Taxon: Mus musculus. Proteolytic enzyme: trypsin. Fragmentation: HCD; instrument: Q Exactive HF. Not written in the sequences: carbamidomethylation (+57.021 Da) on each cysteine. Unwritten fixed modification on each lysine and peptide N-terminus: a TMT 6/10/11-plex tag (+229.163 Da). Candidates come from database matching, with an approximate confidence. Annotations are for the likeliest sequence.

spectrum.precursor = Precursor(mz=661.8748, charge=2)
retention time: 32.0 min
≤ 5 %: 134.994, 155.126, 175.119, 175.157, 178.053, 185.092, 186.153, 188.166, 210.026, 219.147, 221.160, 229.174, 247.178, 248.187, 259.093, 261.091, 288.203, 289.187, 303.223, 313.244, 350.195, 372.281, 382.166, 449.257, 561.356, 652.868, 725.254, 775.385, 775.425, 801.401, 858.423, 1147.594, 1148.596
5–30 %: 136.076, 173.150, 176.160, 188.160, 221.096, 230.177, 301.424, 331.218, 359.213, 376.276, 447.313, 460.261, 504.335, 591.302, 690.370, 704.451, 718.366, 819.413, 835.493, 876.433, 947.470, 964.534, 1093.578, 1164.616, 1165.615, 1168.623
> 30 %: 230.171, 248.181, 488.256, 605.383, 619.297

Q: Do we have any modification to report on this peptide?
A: No modifications to list.

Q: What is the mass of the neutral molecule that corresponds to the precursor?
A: The m/z less the proton mass (1.00728), all multiplied by 2, is 1321.735 Da.

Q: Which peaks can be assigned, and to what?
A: 230.171 is intact tag | 261.091 is internal EM | 331.218 is a1 | 359.213 is b1 | 376.276 is y1 | 447.313 is y2 | 460.261 is a2 | 488.256 is b2 | 504.335 is y3 | 591.302 is a3 | 605.383 is y4 | 619.297 is b3 | 652.868 is precursor-H2O++ | 690.370 is a4 | 704.451 is y5 | 718.366 is b4 | 801.401 is b5-H2O | 819.413 is b5 | 835.493 is y6 | 858.423 is b6-H2O | 876.433 is b6 | 947.470 is b7 | 964.534 is y7

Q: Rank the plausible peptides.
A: EEMVTGAK, 99%

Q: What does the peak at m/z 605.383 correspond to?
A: Peak at m/z 605.383, assigned y4: the last 4 residues (TGAK), charge 1+.

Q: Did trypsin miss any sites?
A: Zero missed sites.